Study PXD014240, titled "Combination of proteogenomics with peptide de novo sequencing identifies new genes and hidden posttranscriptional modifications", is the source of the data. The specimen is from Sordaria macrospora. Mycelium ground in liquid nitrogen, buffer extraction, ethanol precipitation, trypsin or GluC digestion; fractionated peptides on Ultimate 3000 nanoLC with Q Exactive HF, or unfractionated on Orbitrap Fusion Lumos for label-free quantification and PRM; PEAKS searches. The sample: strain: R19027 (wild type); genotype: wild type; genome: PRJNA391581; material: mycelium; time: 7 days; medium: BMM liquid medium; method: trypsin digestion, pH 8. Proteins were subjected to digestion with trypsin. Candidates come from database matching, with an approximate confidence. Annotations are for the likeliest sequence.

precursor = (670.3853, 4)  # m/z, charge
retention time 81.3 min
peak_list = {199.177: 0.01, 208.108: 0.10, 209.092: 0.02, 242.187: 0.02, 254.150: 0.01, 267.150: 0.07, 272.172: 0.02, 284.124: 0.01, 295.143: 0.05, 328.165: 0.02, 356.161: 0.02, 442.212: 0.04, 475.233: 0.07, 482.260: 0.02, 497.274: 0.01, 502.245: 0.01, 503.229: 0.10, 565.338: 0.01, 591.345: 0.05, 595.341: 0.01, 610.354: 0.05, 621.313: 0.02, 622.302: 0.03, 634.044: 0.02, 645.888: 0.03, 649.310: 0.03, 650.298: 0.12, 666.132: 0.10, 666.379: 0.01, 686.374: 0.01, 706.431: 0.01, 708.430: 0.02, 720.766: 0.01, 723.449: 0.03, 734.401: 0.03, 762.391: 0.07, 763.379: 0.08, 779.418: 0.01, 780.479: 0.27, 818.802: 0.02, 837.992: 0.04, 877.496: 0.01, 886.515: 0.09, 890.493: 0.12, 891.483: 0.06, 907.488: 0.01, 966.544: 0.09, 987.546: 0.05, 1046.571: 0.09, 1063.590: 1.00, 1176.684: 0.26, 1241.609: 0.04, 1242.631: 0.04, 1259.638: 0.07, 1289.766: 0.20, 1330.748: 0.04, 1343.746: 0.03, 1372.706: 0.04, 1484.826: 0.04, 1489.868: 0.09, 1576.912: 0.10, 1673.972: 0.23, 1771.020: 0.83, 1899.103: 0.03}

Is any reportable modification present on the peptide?
The answer is no.

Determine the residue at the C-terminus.
The residue is arginine (R).

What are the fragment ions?
- y2+ +PR, 272.172
- y6+, 723.449
- y7+ +G, 780.479
- y9+ +GE, 966.544
- y10+ +P, 1063.590
- y11+ +L, 1176.684
- y12+ +I, 1289.766
- y14+ +SI, 1489.868
- y15+ +S, 1576.912
- y16+ +P, 1673.972
- y17+ +P, 1771.020
- y18+ +K, 1899.103
- y6-NH3+, 706.431
- y10-NH3+, 1046.571
- y17-NH3++, 877.496
- b2-H2O+, 208.108
- b2-NH3+, 209.092
- b3-NH3+, 356.161
- b4-H2O+, 502.245
- b4-NH3+, 503.229
- b5-H2O+, 649.310
- b5-NH3+, 650.298
- b6-H2O+, 762.391
- b6-NH3+, 763.379
- b7-H2O+, 890.493
- b7-NH3+, 891.483
- b8-H2O+, 987.546
- b11-NH3+, 1259.638
- b12-NH3+, 1372.706
- b12-H2O++, 686.374
- b13-H2O+, 1484.826
- precursor-NH3++++, 666.132
- int LK, 242.187
- int GPV, 254.150
- int FF-CO, 267.150
- int PGE, 284.124
- int FF, 295.143
- int FFF, 442.212
- int PPSSI, 482.260
- int PPSSII, 595.341
- precursor-NH3++++ isotope, 666.379

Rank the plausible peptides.
QPFFFLKPPSSIILPGEGPVVRPR
Probability: 99%
Lower-ranked matches: none

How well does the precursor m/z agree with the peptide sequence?
The error is +0.5 ppm, given a calculated m/z of 670.3850.

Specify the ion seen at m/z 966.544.
The signal at m/z 966.544 is annotated y9+: the last 9 residues (GEGPVVRPR), charge 1+.

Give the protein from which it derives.
Fumarylacetoacetase-like C-terminal domain-containing protein (SMACR_02997, A0A8S8ZZJ4), residues 42 to 65.

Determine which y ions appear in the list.
y2, y6, y7, y9, y10, y11, y12, y14, y15, y16, y17 and y18.